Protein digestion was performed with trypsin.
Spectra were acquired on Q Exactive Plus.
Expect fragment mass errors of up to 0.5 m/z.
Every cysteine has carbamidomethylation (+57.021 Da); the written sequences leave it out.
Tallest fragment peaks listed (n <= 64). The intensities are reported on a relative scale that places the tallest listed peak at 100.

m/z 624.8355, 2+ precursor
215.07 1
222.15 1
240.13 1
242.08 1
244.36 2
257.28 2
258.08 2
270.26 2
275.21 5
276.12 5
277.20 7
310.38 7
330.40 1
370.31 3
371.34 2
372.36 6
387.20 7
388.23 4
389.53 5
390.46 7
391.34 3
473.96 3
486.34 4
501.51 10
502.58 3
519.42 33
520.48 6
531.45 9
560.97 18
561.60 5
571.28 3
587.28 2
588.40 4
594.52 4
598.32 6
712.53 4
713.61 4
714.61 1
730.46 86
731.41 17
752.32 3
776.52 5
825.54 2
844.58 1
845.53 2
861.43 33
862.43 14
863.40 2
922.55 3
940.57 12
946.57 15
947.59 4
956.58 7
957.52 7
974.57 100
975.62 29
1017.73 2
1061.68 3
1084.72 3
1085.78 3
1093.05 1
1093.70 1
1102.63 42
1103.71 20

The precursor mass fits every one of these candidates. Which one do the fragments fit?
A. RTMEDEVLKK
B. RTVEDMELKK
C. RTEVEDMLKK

The peptide is RTEVEDMLKK (C).

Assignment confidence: near certain
Peak labels:
mz,ion
275.21,y2
387.20,b3
486.34,b4
501.51,y4-H2O
502.58,y4-H2O iso1
519.42,y4
520.48,y4 iso1
598.32,b5-NH3
712.53,b6-H2O
730.46,b6
731.41,b6 iso1
845.53,y7-NH3
861.43,b7
946.57,a8
956.58,b8-H2O
974.57,b8
975.62,b8 iso1
1084.72,b9-H2O
1102.63,b9
1103.71,b9 iso1